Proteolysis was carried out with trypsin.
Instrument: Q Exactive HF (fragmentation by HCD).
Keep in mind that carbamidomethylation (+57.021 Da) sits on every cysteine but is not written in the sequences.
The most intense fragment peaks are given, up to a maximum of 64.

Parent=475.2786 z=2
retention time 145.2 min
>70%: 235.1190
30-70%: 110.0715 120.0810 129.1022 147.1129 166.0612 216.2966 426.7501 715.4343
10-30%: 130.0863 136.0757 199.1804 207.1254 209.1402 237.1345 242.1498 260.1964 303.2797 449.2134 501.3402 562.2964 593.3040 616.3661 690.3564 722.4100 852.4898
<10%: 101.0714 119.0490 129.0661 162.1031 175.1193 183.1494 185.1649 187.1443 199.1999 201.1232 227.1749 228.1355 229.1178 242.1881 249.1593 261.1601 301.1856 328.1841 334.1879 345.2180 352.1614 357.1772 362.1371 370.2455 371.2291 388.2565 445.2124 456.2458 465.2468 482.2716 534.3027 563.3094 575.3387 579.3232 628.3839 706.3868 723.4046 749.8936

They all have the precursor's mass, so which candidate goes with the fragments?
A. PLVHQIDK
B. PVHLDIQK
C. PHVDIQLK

The peptide is PHVDIQLK (C).

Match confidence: 0.99
Matched peaks: {"147.1129": "y1", "260.1964": "y2", "388.2565": "y3", "501.3402": "y4", "616.3661": "y5", "715.4343": "y6", "852.4898": "y7", "426.7501": "y7²⁺", "235.1190": "b2", "334.1879": "b3", "449.2134": "b4", "562.2964": "b5", "690.3564": "b6", "129.1022": "y1-H2O", "130.0863": "y1-NH3", "242.1881": "y2-H2O", "370.2455": "y3-H2O", "371.2291": "y3-NH3", "207.1254": "a2", "534.3027": "a5", "201.1232": "internal DI-CO", "209.1402": "internal HV-CO", "229.1178": "internal DI", "237.1345": "internal HV", "242.1498": "internal IQ", "328.1841": "internal VDI", "352.1614": "internal HVD", "357.1772": "internal DIQ", "456.2458": "internal VDIQ", "465.2468": "internal HVDI", "101.0714": "immonium Q", "110.0715": "immonium H"}